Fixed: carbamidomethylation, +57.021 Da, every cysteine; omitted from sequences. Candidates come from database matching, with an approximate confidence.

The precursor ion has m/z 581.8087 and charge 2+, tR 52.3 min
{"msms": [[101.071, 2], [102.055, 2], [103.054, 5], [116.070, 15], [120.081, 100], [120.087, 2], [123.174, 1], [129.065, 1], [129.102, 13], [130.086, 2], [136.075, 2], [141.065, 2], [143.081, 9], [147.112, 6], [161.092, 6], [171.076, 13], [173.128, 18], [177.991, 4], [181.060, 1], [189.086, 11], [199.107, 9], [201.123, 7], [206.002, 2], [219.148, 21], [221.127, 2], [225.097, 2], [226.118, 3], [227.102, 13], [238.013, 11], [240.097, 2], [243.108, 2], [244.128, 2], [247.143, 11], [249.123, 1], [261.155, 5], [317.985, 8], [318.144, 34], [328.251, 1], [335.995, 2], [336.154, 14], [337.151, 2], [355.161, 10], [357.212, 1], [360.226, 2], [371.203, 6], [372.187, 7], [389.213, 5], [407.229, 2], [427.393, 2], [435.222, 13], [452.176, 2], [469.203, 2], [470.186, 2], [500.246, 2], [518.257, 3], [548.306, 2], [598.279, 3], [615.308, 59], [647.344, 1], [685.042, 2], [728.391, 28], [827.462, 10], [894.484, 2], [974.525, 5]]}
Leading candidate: STFVLPEQNK, probability 99%
PTMs: none; Formula: C52H83N13O17; Theoretical neutral mass: 1161.6030 Da; Error: -0.1 ppm; Bond coverage: 8 of 9; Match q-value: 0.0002; Precursor neutral mass: 1161.603 Da
Fragment matches: 101.071 is immonium Q | 102.055 is immonium E | 120.081 is immonium F | 129.102 is y1-H2O | 130.086 is y1-NH3 | 147.112 is y1 | 161.092 is a2 | 171.076 is b2-H2O | 189.086 is b2 | 199.107 is internal PE-CO | 219.148 is internal FV-CO | 221.127 is internal TF-CO | 227.102 is internal PE | 243.108 is internal QN | 244.128 is y2-NH3 | 247.143 is internal FV | 249.123 is internal TF | 261.155 is y2 | 318.144 is b3-H2O | 336.154 is b3 | 337.151 is internal PEQ-H2O | 355.161 is internal PEQ | 360.226 is internal FVL | 371.203 is y3-H2O | 372.187 is y3-NH3 | 389.213 is y3 | 407.229 is a4 | 435.222 is b4 | 469.203 is internal PEQN | 500.246 is y4-H2O | 518.257 is y4 | 548.306 is b5 | 598.279 is y5-NH3 | 615.308 is y5 | 728.391 is y6 | 827.462 is y7 | 974.525 is y8

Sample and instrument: Sample origin: Brugia malayi. Digestion enzyme: trypsin. The peptide ions were fragmented by HCD; the mass spectrometer was Q Exactive.